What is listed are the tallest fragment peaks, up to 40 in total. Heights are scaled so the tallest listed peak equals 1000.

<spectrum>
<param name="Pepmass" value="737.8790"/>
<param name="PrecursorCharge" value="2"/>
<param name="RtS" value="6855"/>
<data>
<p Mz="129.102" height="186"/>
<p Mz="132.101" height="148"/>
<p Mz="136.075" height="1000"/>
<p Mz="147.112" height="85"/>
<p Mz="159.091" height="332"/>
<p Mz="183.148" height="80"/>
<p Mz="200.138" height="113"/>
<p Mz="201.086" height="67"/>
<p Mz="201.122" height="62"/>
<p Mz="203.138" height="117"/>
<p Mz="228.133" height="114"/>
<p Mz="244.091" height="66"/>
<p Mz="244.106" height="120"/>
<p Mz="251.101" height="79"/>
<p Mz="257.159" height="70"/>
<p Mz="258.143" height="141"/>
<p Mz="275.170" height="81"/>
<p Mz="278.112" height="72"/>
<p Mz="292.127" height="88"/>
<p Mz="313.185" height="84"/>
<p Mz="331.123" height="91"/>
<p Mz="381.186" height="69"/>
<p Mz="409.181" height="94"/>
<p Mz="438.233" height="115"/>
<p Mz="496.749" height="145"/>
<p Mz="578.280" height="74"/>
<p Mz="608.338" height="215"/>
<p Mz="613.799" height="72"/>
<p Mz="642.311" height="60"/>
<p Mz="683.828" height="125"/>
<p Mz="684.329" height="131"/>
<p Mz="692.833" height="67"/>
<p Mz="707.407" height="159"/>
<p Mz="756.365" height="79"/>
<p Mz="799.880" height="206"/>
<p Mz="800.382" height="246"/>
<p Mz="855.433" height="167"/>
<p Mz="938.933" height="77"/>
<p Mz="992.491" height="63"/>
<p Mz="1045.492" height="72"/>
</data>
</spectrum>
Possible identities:
1. LSWTQVSNEVQAL 75%
Peaks accounted for:
m/z 132.10: y1 +L
m/z 203.14: y2 +A
m/z 201.12: b2 +LS
m/z 1045.49: b9
m/z 313.19: y3-H2O
m/z 159.09: immonium W

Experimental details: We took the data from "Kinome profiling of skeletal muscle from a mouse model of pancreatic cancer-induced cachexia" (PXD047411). The sample was taken from Mus musculus. Quadriceps lysate (1 mg protein) enriched on multiplexed kinase inhibitor beads, then reduced, alkylated and digested with trypsin; C18 cleanup; nanoLC C18 120-min gradient; Orbitrap data-dependent acquisition with HCD. For digestion, trypsin was used. Note that the data were acquired on Q Exactive HF with HCD fragmentation.